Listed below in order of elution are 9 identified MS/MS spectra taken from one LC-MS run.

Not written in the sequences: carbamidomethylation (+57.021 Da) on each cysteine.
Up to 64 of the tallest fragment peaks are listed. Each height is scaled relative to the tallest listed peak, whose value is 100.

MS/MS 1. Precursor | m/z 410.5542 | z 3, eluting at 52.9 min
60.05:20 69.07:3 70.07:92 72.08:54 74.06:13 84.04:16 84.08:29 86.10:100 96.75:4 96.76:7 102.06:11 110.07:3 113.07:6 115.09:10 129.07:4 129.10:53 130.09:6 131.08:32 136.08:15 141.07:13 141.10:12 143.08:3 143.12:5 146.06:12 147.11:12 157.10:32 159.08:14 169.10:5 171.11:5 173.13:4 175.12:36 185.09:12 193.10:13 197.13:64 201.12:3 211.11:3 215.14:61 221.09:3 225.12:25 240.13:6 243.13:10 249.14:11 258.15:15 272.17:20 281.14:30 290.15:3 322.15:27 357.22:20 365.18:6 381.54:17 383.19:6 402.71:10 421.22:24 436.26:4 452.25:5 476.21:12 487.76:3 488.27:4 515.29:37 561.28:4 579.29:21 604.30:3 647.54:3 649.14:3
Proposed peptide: SPAAVSIKDGER
Assignment confidence: firm, 98%
Modified residues: none; Intensity explained: 41%; Protein match: Hypoxia up-regulated protein 1 (TRIADDRAFT_33578, B3SCT3); Protein positions: 36-47; Order taken from the database: S6-I7, D9-E11
Peak identities: 60.05 -> a1 | 70.07 -> immonium P | 72.08 -> immonium V | 84.04 -> immonium E-18 | 84.08 -> immonium K-17 | 86.10 -> immonium L/I | 102.06 -> immonium E | 157.10 -> a2 | 175.12 -> y1 | 185.09 -> b2 | 240.13 -> internal PAA | 381.54 -> y11(3+) | 402.71 -> y7(2+) | 452.25 -> y8(2+) | 476.21 -> y4 | 487.76 -> y9(2+) | 488.27 -> y9(2+) 13C | 604.30 -> y5

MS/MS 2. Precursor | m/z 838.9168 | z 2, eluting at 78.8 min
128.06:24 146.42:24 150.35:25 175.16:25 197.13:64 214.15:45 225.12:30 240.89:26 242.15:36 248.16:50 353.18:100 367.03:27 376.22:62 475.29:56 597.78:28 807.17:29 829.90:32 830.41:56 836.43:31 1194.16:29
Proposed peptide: QLQQETNCTVVQTK
Assignment confidence: good, 90%
Modified residues: only the fixed ones; Intensity explained: 59%; Protein match: Protein XRP2 (TRIADDRAFT_18240, B3RKH3); Protein positions: 251-264; Order taken from the database: Q1-L2, Q3-V10, T13-K14
Peak identities: 214.15 -> a2 | 225.12 -> b2-17 | 242.15 -> b2 | 248.16 -> y2 | 353.18 -> b3-17 | 376.22 -> y3 | 475.29 -> y4 | 829.90 -> precursor-18(2+) | 830.41 -> precursor-17(2+)

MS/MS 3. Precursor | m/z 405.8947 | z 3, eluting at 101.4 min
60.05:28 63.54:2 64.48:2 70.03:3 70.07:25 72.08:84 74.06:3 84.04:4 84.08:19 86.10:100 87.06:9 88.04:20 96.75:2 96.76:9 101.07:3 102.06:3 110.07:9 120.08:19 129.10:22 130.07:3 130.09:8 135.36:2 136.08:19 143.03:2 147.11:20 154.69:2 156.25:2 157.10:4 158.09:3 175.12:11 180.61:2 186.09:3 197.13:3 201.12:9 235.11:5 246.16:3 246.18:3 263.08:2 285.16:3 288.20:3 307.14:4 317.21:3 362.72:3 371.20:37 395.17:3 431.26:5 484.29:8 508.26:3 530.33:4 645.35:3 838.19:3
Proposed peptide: RVDLSDVNAVK
Assignment confidence: firm, 99%
Modified residues: none; Intensity explained: 70%; Protein match: Methionine adenosyltransferase 2 subunit beta (TRIADDRAFT_25402, B3RYK5); Protein positions: 43-53; Order taken from the database: R1-D3
Peak identities: 60.05 -> immonium S | 72.08 -> immonium V | 74.06 -> y1(2+) | 84.08 -> immonium K-17 | 86.10 -> immonium L/I | 87.06 -> immonium N | 88.04 -> immonium D | 129.10 -> y1-18 | 130.09 -> y1-17 | 147.11 -> y1 | 201.12 -> internal LS | 246.18 -> y2 | 285.16 -> internal VNA | 317.21 -> y3 | 371.20 -> b3 | 431.26 -> y4 | 484.29 -> b4 | 530.33 -> y5 | 645.35 -> y6

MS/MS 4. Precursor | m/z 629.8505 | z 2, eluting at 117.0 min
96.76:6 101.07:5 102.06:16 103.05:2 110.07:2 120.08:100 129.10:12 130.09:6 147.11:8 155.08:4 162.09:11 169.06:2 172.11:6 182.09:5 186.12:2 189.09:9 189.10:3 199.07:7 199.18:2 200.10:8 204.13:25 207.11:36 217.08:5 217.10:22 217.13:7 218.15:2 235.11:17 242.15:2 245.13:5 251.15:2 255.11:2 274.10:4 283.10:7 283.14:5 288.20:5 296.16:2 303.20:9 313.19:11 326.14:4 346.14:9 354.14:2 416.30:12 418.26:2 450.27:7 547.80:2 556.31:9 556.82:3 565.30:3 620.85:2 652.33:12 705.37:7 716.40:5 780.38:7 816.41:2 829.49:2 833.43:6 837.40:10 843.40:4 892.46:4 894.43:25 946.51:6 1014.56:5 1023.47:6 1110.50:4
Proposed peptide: QAIIQATDTVAK
Assignment confidence: good, 90%
Modified residues: none; Intensity explained: 17%; Protein match: FERM domain-containing protein (TRIADDRAFT_19795, B3RHY4); Protein positions: 1454-1465; Order taken from the database: Q1-A2, A6-D8, T9-V10
Peak identities: 101.07 -> a1 | 129.10 -> y1-18 | 130.09 -> y1-17 | 147.11 -> y1 | 172.11 -> a2 | 182.09 -> b2-18 | 200.10 -> b2 | 218.15 -> y2 | 296.16 -> b3-17 | 313.19 -> b3 | 418.26 -> y4 | 556.82 -> y11-18(2+) | 620.85 -> precursor-18(2+) | 705.37 -> y7 | 816.41 -> y8-17 | 833.43 -> y8 | 946.51 -> y9
Likely also present: FSEGGGASDFVGK/2 at m/z 629.29, with 204.13 -> y2 | 235.11 -> b2 | 303.20 -> y3 | 450.27 -> y4 | 565.30 -> y5 | 652.33 -> y6 | 780.38 -> y8 | 837.40 -> y9 | 894.43 -> y10 | 1023.47 -> y11 | 1110.50 -> y12

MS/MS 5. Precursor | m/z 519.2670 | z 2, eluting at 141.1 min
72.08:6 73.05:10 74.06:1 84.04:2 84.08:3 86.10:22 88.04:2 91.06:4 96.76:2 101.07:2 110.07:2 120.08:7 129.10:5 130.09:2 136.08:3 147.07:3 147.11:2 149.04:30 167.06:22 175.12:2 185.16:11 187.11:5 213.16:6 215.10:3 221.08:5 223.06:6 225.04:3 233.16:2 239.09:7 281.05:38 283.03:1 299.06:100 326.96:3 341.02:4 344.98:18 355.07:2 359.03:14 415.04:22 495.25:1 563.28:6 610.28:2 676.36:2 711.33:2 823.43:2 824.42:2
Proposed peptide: DVFISATER
Assignment confidence: good, 90%
Modified residues: none; Intensity explained: 15%; Protein match: Proteasome subunit beta (TRIADDRAFT_20878, B3RNH6); Protein positions: 199-207; Order taken from the database: D1-V2, S5-E8
Peak identities: 72.08 -> immonium V | 74.06 -> immonium T | 84.04 -> immonium E-18 | 86.10 -> immonium L/I | 88.04 -> a1 | 120.08 -> immonium F | 175.12 -> y1 | 187.11 -> a2 | 215.10 -> b2 | 563.28 -> y5 | 676.36 -> y6 | 823.43 -> y7

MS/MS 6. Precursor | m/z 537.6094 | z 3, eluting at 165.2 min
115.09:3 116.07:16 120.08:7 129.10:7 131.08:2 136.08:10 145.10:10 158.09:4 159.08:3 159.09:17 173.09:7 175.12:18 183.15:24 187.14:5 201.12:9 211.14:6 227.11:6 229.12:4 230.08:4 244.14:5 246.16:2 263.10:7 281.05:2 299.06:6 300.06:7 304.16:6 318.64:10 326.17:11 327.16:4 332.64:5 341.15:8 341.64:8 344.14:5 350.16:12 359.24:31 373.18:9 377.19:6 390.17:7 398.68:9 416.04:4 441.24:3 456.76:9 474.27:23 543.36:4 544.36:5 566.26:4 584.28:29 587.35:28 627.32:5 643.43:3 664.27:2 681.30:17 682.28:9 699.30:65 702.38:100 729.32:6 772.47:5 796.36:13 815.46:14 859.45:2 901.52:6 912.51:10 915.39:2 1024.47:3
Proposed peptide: SREPNDPIDIDLAR
Assignment confidence: firm, 99%
Modified residues: none; Intensity explained: 72%; Protein match: Uncharacterized protein (TRIADDRAFT_21132, B3RNY6); Protein positions: 28-41; Order taken from the database: S1-R2, P4-N5
Peak identities: 158.09 -> y1-17 | 175.12 -> y1 | 183.15 -> internal PI-28 | 201.12 -> internal ID-28 | 211.14 -> internal PI | 227.11 -> b2-17 | 229.12 -> internal ID | 244.14 -> b2 | 246.16 -> y2 | 326.17 -> internal DPI | 341.15 -> b6-18(2+) | 341.64 -> b6-17(2+) | 344.14 -> internal DID | 350.16 -> b6(2+) | 359.24 -> y3 | 373.18 -> b3 | 390.17 -> b7-17(2+) | 398.68 -> b7(2+) | 456.76 -> y8(2+) | 474.27 -> y4 | 566.26 -> b5-18 | 584.28 -> b5 | 587.35 -> y5 | 681.30 -> b6-18 | 682.28 -> b6-17 | 699.30 -> b6 | 702.38 -> y6 | 796.36 -> b7 | 815.46 -> y7 | 912.51 -> y8 | 1024.47 -> b9

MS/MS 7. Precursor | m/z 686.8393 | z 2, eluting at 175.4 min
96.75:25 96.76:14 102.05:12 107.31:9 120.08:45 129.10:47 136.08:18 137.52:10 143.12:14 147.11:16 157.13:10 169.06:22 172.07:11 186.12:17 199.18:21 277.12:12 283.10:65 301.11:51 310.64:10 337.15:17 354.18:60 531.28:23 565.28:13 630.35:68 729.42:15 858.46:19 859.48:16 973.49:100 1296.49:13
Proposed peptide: EGNVDEVVENLR
Assignment confidence: firm, 99%
Modified residues: none; Intensity explained: 50%; Protein match: Extracellular Endonuclease subunit A domain-containing protein (TRIADDRAFT_58865, B3S3W0); Protein positions: 360-371; Order taken from the database: E1-N3, E9-R12
Peak identities: 102.05 -> a1 | 169.06 -> b2-18 | 172.07 -> internal GN | 283.10 -> b3-18 | 301.11 -> b3 | 531.28 -> y4 | 630.35 -> y5 | 729.42 -> y6 | 858.46 -> y7 | 973.49 -> y8

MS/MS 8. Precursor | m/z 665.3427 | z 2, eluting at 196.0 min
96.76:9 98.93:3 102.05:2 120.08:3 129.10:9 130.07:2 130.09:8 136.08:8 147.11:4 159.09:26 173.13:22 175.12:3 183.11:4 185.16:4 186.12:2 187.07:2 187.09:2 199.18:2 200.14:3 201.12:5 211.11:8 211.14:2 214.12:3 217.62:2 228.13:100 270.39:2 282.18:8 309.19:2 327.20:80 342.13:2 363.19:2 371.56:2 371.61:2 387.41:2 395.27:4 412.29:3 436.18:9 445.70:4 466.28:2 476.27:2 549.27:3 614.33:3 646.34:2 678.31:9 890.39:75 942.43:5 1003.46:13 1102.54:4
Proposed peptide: LNVIPDELCEK
Assignment confidence: firm, 99%
Modified residues: only the fixed ones; Intensity explained: 71%; Protein match: Class II aldolase/adducin N-terminal domain-containing protein (TRIADDRAFT_64226, B3S6Q8); Protein positions: 239-249; Order taken from the database: L1-N2, P5-D6, C9-E10
Peak identities: 102.05 -> immonium E | 129.10 -> y1-18 | 130.09 -> y1-17 | 147.11 -> y1 | 186.12 -> internal NV-28 | 200.14 -> a2 | 211.11 -> b2-17 | 211.14 -> internal IP | 214.12 -> internal NV | 228.13 -> b2 | 309.19 -> b3-18 | 327.20 -> b3 | 342.13 -> internal PDE | 436.18 -> y3 | 445.70 -> y7(2+) | 549.27 -> y4 | 678.31 -> y5 | 890.39 -> y7 | 1003.46 -> y8 | 1102.54 -> y9

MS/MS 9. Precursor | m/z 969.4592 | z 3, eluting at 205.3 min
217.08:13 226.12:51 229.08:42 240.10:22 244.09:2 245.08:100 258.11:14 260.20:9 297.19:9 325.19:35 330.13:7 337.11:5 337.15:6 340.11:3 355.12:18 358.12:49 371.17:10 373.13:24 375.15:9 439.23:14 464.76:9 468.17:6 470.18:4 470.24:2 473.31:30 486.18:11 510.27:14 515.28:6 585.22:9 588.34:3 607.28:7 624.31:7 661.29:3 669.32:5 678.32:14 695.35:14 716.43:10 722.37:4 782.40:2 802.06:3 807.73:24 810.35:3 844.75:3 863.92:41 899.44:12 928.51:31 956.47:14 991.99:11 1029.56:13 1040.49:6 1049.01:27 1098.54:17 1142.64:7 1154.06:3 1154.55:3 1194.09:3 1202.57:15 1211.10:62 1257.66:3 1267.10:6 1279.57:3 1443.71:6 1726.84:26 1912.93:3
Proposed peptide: (+42.01)-ADEQPQVNANAPGEGEDITPDKDGGVLK
Assignment confidence: firm, 99%
Modified residues: acetylation on the N-terminus; Intensity explained: 87%; Protein match: peptidylprolyl isomerase (TRIADDRAFT_51478, B3RJB5); Protein positions: 2-29; Order taken from the database: A1-D2, P5-Q6, P12-E14, G15-E16, P20-D21, G24-V26, L27-K28
Peak identities: 217.08 -> internal DE-28 | 226.12 -> internal QP | 229.08 -> b2 | 240.10 -> internal EQ-18 | 244.09 -> internal GEG | 245.08 -> internal DE | 258.11 -> internal EQ | 260.20 -> y2 | 325.19 -> internal PQV | 330.13 -> a3 | 340.11 -> b3-18 | 355.12 -> internal DEQ-18 | 358.12 -> b3 | 371.17 -> internal NANA | 373.13 -> internal DEQ | 439.23 -> internal PQVN | 464.76 -> y9(2+) | 468.17 -> b4-18 | 470.18 -> internal DEQP | 473.31 -> y5 | 486.18 -> b4 | 510.27 -> internal PQVNA | 515.28 -> y10(2+) | 585.22 -> internal PGEGED | 588.34 -> y6 | 624.31 -> internal PQVNAN | 716.43 -> y7 | 722.37 -> y14(2+) | 810.35 -> b7 | 863.92 -> y17(2+) | 899.44 -> y18(2+) | 928.51 -> y9 | 956.47 -> y19(2+) | 991.99 -> y20(2+) | 1029.56 -> y10 | 1040.49 -> y21-17(2+) | 1049.01 -> y21(2+) | 1098.54 -> y22(2+) | 1142.64 -> y11 | 1154.06 -> y23-17(2+) | 1202.57 -> y24-17(2+) | 1211.10 -> y24(2+) | 1257.66 -> y12 | 1443.71 -> y14 | 1726.84 -> y17

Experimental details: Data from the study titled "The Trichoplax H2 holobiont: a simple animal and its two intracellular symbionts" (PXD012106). Sample source (organism): Trichoplax sp. H2. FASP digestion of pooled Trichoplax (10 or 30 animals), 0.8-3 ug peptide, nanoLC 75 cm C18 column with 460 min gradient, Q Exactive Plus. Experimental condition: material: whole animals. The proteins were cleaved with trypsin. Peptides were fragmented with HCD.